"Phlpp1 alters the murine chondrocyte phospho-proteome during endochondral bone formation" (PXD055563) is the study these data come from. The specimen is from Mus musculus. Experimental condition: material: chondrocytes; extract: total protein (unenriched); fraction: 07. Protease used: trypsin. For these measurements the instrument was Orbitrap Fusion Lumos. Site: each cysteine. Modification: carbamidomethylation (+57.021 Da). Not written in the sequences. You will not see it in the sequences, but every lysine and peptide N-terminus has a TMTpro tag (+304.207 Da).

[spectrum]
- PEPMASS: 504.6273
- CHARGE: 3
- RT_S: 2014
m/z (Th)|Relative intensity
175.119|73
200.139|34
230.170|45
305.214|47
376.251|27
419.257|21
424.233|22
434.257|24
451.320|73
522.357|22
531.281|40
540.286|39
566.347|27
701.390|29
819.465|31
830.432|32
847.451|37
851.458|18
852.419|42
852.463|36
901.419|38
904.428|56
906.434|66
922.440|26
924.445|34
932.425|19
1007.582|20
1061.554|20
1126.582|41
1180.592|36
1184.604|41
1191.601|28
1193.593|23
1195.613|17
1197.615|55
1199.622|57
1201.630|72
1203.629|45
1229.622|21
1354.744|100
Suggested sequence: ARGEEVDK
P(correct): 99%
Explained intensity: 25%
Backbone bonds with an ion: 4 of 7
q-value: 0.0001
Residues the ladder does not order: R2-E5
Peak annotations:
  305.214 intact tag
  376.251 b1
  424.233 b5++
  451.320 y1
  531.281 b7++
  566.347 y2
  701.390 b4-NH3
  819.465 a5
  830.432 b5-NH3
  847.451 b5
  1061.554 b7